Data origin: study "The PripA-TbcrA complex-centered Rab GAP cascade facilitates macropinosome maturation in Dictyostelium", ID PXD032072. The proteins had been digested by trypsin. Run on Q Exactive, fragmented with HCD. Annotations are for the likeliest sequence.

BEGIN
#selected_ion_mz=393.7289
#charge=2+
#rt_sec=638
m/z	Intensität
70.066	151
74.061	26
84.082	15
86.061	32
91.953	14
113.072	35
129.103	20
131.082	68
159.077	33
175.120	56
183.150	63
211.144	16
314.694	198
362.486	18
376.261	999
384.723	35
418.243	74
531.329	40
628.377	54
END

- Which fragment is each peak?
  175.12 -> y1, 418.24 -> y3, 531.33 -> y4, 628.38 -> y5, 314.69 -> y5++, 159.08 -> b2, 131.08 -> a2, 384.72 -> p-H2O++, 70.07 -> imm P, 74.06 -> imm T, 84.08 -> imm K-NH3

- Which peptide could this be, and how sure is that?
  GTPIKDR (prob. 99%)

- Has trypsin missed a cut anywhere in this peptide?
  Total missed: 1 (after K5).